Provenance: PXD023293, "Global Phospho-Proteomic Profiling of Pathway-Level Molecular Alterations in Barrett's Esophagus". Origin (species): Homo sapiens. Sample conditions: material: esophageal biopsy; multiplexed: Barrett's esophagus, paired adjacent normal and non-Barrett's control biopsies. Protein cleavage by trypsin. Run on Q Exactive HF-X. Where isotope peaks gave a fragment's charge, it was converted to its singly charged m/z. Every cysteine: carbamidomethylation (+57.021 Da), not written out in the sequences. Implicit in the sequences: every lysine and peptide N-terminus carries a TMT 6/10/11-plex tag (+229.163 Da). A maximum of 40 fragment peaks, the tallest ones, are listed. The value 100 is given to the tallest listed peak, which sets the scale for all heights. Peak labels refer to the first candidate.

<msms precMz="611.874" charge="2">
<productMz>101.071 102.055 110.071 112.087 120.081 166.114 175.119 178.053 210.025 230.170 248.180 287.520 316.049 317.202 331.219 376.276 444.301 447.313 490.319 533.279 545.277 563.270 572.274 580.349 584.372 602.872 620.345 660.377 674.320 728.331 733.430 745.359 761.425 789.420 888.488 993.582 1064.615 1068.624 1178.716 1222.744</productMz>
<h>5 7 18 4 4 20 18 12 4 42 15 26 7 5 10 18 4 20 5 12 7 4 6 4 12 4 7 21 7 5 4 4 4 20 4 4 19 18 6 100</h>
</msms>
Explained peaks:
- y1 +K, 376.28
- y2 +N, 490.32
- b1 +S, 317.20
- b4 +TTT, 620.35
- b5 +L, 733.43
- p-H2O^2+, 602.87
- p, 1222.74
- cleaved tag, 230.17
Candidates, best first:
#1 STTTLNK - low, 55%
Measured neutral mass: 1221.733 Da